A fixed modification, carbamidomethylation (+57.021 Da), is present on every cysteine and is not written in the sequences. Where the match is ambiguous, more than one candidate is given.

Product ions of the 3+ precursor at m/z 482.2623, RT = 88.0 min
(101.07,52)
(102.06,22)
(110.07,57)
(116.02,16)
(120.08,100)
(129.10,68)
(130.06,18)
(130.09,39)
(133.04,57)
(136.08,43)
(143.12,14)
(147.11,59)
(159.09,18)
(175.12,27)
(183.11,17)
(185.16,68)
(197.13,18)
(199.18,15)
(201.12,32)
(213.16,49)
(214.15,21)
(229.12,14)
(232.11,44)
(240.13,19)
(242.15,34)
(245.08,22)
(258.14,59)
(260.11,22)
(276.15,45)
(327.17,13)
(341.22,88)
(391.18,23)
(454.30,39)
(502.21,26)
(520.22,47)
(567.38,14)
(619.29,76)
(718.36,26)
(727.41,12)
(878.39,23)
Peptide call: VLQIICVVEDEK
Posterior probability: 99%
Formula: C63H109N15O21S | Backbone bonds with an ion: 10 of 11 | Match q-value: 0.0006 | Protein: BMA-EEF-1B.2, isoform a (bma-eef-1b.1.1, A0A0H5SFQ0) | Neutral mass: 1443.765 Da | Stretches of unproven order: V1-L2
Explained peaks: y1 +K = 147.11, y2 +E = 276.15, y3 +D = 391.18, y4 +E = 520.22, y5 +V = 619.29, y6 +V = 718.36, y7 +C = 878.39, b2 +VL = 213.16, b3 +Q = 341.22, b4 +I = 454.30, b5 +I = 567.38, b6 +C = 727.41, y1-H2O = 129.10, y1-NH3 = 130.09, y2-H2O = 258.14, y4-H2O = 502.21, a2 = 185.16, int(VE-CO) = 201.12, int(LQ-CO) = 214.15, int(VE) = 229.12, int(CV-CO) = 232.11, int(LQ) = 242.15, int(ED) = 245.08, int(CV) = 260.11, immonium Q = 101.07, immonium E = 102.06, immonium C(cam) = 133.04

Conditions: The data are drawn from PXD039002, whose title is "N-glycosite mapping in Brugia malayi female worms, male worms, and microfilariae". The sample was obtained from Brugia malayi. The sample: material: microfilariae; time: microfilariae; treatment: PNGase F deglycosylation in 18O water; extract: total tryptic peptides (no enrichment). Digested with trypsin. The instrument was Q Exactive, and the fragmentation method was HCD.